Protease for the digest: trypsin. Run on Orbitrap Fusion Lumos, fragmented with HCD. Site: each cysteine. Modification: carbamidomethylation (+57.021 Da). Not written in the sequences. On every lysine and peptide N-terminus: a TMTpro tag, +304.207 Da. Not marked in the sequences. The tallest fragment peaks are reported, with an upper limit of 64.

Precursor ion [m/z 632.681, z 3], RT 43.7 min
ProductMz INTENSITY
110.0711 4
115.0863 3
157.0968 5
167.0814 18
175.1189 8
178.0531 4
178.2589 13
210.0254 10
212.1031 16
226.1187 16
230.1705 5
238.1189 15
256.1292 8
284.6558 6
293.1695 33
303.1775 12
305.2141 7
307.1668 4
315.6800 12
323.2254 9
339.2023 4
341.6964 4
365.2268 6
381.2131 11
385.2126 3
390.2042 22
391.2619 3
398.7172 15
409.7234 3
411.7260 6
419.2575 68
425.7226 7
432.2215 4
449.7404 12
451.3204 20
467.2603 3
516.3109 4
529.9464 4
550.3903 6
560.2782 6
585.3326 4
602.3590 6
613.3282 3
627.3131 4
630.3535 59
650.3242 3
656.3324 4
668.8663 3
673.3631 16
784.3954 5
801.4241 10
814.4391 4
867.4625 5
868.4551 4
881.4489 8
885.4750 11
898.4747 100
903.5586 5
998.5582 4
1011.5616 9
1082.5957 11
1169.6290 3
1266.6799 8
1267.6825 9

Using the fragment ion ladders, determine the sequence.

Given a precursor m/z of 632.681 and a charge of 3+, the neutral mass equals 1895.021 Da.

y ladder, read from the C-terminal end, beginning with water plus a proton (19.018):
y1 175.1189: +156.1011 = R
y2 303.1775: +128.0586 = Q
y3 432.2215: +129.0440 = E
y4 560.2782: +128.0567 = Q
y5 673.3631: +113.0849 = L/I
y6 801.4241: +128.0610 = Q
y7 898.4747: +97.0506 = P
y8 1011.5616: +113.0869 = L/I
y9 1082.5957: +71.0341 = A
y10 1169.6290: +87.0333 = S
y11 1266.6799: +97.0509 = P
From the last y ion up to MH+: 629.35 = an unread stretch

b ions in order from the N-terminus, measured from a proton (1.007):
b1 419.2575: +418.2502 = N with the terminal +304.21
b2 516.3109: +97.0534 = P
b3 630.3535: +114.0426 = N
b5 814.4391: +184.0856 = a gap consistent with P + S
b6 885.4750: +71.0359 = A
b7 998.5582: +113.0832 = L/I

The peptide comes out as NPNPSALPQLQEQR, calculated mass 1895.019 Da. Caveat: nothing in these steps tells L from I.

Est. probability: 0.99
Labelled peaks:
175.1189,y1
212.1031,internal PN
226.1187,internal PQ
238.1189,internal PSA-H2O
256.1292,internal PSA
303.1775,y2
305.2141,cleaved tag
339.2023,internal LPQ
391.2619,a1
419.2575,b1
432.2215,y3
449.7404,y7++
467.2603,internal PQLQ
516.3109,b2
560.2782,y4
602.3590,a3
613.3282,b3-NH3
630.3535,b3
656.3324,y5-NH3
673.3631,y5
784.3954,y6-NH3
801.4241,y6
814.4391,b5
867.4625,b6-H2O
868.4551,b6-NH3
881.4489,y7-NH3
885.4750,b6
898.4747,y7
998.5582,b7
1011.5616,y8
1082.5957,y9
1169.6290,y10
1266.6799,y11
1267.6825,y11 isotope